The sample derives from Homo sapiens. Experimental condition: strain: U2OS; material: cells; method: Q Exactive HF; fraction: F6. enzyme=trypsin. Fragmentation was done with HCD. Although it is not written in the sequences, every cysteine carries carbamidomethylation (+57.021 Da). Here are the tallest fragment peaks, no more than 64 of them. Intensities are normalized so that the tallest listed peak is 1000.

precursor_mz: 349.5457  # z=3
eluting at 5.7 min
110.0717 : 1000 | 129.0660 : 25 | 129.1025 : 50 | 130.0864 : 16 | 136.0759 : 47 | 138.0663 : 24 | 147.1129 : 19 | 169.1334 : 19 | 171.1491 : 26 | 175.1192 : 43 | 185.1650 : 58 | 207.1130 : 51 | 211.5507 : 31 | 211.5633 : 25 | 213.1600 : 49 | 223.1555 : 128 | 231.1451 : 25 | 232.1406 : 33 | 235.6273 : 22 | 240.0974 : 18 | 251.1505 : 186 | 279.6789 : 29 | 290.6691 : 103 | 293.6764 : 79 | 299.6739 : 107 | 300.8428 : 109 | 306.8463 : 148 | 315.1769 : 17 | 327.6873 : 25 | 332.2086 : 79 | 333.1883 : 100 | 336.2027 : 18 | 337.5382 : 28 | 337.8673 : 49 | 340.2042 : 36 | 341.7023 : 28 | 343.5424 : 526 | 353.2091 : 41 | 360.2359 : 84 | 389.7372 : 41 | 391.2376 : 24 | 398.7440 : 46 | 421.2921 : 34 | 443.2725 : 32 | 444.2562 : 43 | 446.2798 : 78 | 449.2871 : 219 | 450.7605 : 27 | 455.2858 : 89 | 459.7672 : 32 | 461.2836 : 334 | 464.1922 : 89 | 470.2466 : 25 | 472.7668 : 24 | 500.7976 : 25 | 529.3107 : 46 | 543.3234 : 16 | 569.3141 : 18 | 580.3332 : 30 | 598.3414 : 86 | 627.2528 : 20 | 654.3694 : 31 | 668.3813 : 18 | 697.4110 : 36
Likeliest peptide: HLVVHTGRK [confident, 99%]
Modified residues: none
Formula: C46H79N17O11
Explained intensity: 74%
Backbone bonds with an ion: 7 of 8
Measured neutral mass: 1045.615 Da
Stretches of unproven order: G7-R8
Matched peaks: 110.0717 immonium H, 343.5424 precursor-H2O 3+, 461.2836 y4, 449.2871 b4, 251.1505 b2, 223.1555 a2, 299.6739 y5 2+, 290.6691 y5-H2O 2+, 455.2858 y8 2+, 598.3414 y5, 360.2359 y3, 293.6764 b5 2+, 332.2086 b3-H2O, 446.2798 y8-H2O 2+, 185.1650 internal LV-CO, 129.1025 y1-H2O, 213.1600 internal LV, 398.7440 y7 2+, 444.2562 y4-NH3, 389.7372 y7-H2O 2+, 697.4110 y6, 340.2042 y6-H2O 2+, 421.2921 a4, 443.2725 y4-H2O, 580.3332 y5-H2O, 450.7605 b8 2+, 231.1451 y4 2+, 147.1129 y1, 336.2027 internal VVH, 315.1769 internal TGR, 130.0864 y1-NH3